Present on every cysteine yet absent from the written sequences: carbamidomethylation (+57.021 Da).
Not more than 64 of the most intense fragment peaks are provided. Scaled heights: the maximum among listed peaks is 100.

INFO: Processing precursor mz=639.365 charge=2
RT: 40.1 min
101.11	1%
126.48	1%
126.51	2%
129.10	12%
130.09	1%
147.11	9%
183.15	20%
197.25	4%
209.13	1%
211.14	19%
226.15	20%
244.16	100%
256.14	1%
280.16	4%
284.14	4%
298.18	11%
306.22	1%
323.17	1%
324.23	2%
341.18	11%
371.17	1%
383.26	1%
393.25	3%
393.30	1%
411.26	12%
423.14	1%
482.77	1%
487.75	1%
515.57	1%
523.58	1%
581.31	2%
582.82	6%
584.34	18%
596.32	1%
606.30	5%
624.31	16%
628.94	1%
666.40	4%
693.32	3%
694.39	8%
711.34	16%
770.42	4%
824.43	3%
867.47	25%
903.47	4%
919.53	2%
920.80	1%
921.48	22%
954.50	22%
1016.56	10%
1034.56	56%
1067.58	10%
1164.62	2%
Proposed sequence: LPISPWPKDPK [moderate, 80%]; IPLSPWPKDPK [very low, 15%]
I/L variants: identical fragment masses.
Measured neutral mass: 1276.715 Da
Annotated peaks, taking the likeliest candidate:
m/z 244.16: y2
m/z 1034.56: b9
m/z 867.47: y7
m/z 954.50: y8
m/z 183.15: a2
m/z 226.15: y2-H2O
m/z 211.14: b2
m/z 584.34: y5
m/z 624.31: internal-PWPKD
m/z 411.26: b4
m/z 129.10: y1-H2O
m/z 298.18: internal-PIS
m/z 341.18: y3-H2O
m/z 1016.56: b9-H2O
m/z 1067.58: y9
m/z 147.11: y1
m/z 694.39: b6
m/z 582.82: y10 2+
m/z 666.40: a6
m/z 280.16: internal-PIS-H2O
m/z 284.14: internal-PW
m/z 770.42: y6
m/z 393.25: b4-H2O
m/z 581.31: internal-PISPW
m/z 919.53: b8
m/z 324.23: b3
m/z 306.22: b3-H2O
m/z 256.14: internal-PW-CO
m/z 371.17: internal-SPW
m/z 383.26: a4
m/z 101.11: imm K
m/z 130.09: y1-NH3

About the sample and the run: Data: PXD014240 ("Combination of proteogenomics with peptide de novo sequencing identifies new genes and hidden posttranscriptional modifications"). Sampled organism(s): Sordaria macrospora. Experimental condition: strain: R19027 (wild type); genotype: wild type; genome: PRJNA391581; material: mycelium; time: 7 days; medium: BMM liquid medium; method: trypsin digestion, pH 8. The protease here was trypsin.